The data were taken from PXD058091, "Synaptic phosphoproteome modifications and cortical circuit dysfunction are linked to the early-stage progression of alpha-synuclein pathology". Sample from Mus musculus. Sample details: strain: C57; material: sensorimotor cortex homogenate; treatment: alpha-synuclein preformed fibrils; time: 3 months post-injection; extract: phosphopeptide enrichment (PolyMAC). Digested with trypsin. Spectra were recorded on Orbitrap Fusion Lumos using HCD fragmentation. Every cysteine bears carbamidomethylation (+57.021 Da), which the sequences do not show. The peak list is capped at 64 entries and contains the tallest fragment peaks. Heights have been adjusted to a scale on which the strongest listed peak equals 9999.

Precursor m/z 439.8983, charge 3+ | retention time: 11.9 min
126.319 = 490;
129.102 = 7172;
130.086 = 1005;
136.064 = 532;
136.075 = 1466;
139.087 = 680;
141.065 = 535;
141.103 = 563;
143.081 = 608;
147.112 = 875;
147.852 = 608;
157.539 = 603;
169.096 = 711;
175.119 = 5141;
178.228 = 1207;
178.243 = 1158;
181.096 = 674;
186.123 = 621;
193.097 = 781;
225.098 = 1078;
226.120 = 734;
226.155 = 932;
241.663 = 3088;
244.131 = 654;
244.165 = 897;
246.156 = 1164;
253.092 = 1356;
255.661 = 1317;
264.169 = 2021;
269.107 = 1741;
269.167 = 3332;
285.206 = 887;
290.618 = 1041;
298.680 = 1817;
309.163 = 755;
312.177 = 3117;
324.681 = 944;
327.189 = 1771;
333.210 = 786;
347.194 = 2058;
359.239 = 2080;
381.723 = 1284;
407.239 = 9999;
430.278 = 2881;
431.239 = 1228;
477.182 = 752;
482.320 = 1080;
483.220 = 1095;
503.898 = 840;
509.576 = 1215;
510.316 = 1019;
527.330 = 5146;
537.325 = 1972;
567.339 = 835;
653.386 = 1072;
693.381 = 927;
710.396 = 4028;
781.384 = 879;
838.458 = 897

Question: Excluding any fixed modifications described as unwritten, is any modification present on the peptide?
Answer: Reportable modification: yes; phosphorylation on S8.

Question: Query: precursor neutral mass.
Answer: Take the m/z, subtract 1.00728, multiply what remains by 3, and you get 1316.673 Da.

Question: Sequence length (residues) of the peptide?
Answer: Residue count: 13.

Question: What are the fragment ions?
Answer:
m/z 175.12: y1 +R
m/z 246.16: y2 +A
m/z 359.24: y3 +L
m/z 430.28: y4 +A
m/z 527.33: y5 +P
m/z 264.17: y5^2
m/z 285.21: b2 +RK
m/z 510.32: b5 +PGA
m/z 255.66: b5^2
m/z 567.34: b6 +G
m/z 298.68: y6-H3PO4^2
m/z 327.19: y7-H3PO4^2
m/z 710.40: y8-H3PO4
m/z 838.46: y10-H3PO4
m/z 693.38: b8-H3PO4
m/z 347.19: b8-H3PO4^2
m/z 431.24: b10-H3PO4^2
m/z 482.32: a5
m/z 407.24: precursor-H3PO4^3
m/z 141.10: int(PA-CO)
m/z 169.10: int(PA)
m/z 226.12: int(PGA)
m/z 226.16: int(KP)

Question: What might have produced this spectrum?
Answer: RKPGAGGS[Phospho]PALAR
Estimated confidence: 99%
Next best: n/a

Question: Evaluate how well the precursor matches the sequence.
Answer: Error +1.2 ppm vs. calculated m/z 439.8978.

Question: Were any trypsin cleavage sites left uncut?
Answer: 1, located after R1.

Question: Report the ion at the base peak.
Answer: The peak at m/z 407.239 is the ion precursor-H3PO4^3, which here means the whole peptide after loss of phosphoric acid.